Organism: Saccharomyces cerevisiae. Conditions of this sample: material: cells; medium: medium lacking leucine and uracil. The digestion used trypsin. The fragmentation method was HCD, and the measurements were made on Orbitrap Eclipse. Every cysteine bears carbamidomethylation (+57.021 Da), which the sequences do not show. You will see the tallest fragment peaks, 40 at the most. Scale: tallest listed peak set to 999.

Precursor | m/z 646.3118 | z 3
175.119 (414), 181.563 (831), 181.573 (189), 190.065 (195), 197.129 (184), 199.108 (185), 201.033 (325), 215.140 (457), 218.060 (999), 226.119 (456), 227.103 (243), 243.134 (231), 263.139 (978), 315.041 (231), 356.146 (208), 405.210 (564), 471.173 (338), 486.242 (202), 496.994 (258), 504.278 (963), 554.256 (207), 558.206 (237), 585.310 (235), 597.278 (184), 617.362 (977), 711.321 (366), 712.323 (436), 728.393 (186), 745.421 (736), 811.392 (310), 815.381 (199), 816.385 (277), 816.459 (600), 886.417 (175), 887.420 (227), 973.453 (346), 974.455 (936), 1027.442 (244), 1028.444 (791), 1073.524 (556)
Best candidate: ELYSPEEDSAAQLVTER
Assignment confidence: high
Chemical formula: C82H129N21O33; Calculated mass: 1935.9062 Da; Precursor error: +3.8 ppm; Intensity explained: 35%; Taxon: Saccharomyces cerevisiae; Order not shown by the fragments: E1-L2, Y3-A10, T15-E16
Peak labels: 175.119 y_1+, 215.140 a_2+, 243.134 b_2+, 356.146 PEE internal, 405.210 y_3+, 471.173 PEED internal, 504.278 y_4+, 558.206 PEEDS internal, 617.362 y_5+, 728.393 y_6-NH3+, 745.421 y_6+, 816.459 y_7+